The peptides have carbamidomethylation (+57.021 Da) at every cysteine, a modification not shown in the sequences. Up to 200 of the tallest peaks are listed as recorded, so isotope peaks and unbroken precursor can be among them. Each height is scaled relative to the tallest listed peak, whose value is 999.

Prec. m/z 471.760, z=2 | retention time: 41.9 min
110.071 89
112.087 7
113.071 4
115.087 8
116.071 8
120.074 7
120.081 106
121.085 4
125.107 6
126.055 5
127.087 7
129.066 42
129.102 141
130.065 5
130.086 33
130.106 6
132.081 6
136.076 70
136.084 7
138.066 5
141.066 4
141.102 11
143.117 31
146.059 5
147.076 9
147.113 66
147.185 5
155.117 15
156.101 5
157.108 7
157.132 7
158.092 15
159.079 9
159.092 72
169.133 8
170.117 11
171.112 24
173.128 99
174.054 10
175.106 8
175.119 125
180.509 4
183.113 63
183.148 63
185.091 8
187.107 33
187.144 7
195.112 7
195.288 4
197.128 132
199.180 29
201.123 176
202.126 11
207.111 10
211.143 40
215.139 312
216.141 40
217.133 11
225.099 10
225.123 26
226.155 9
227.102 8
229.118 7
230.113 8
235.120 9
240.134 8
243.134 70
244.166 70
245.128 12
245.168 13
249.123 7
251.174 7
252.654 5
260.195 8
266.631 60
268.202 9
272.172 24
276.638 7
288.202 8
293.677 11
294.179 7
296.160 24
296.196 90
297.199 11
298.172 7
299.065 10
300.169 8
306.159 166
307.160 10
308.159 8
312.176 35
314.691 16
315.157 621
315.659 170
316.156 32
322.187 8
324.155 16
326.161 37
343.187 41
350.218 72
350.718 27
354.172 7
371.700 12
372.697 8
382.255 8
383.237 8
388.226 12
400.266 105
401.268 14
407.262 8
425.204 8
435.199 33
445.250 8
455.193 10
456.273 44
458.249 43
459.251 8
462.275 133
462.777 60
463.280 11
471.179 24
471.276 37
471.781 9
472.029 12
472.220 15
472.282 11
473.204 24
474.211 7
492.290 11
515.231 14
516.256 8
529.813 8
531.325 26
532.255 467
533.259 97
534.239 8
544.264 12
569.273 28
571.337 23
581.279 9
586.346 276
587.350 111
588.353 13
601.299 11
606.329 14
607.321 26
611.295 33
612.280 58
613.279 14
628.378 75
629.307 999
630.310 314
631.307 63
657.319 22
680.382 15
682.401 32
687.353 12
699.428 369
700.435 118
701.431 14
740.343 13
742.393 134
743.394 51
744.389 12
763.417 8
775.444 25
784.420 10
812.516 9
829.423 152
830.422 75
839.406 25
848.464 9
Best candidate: LSLPPEMR, probable, 90%
Mods: none | Theoretical neutral mass: 941.5004 Da | Share of listed intensity explained: 51% | Cleavages seen: 7 of 7 | Protein's organism: Homo sapiens
Identified fragments: 175.119: y1, 306.159: y2, 435.199: y3, 532.255: y4, 266.631: y4++, 629.307: y5, 315.157: y5++, 742.393: y6, 371.700: y6++, 829.423: y7, 201.123: b2, 157.108: y1-H2O, 158.092: y1-NH3, 515.231: y4-NH3, 611.295: y5-H2O, 612.280: y5-NH3, 183.113: b2-H2O, 296.196: b3-H2O, 173.128: a2, 183.148: LP-CO internal, 195.112: PP internal, 211.143: LP internal, 227.102: PE internal, 324.155: PPE internal, 455.193: PPEM internal, 112.087: Imm-R-NH3, 202.126: b2 isotope, 297.199: b3-H2O isotope, 307.160: y2 isotope, 315.659: y5++ isotope, 533.259: y4 isotope, 613.279: y5-NH3 isotope, 630.310: y5 isotope, 631.307: y5 2nd isotope, 743.394: y6 isotope, 830.422: y7 isotope

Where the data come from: Species sampled: Homo sapiens. Tandem mass spectra were obtained by HCD.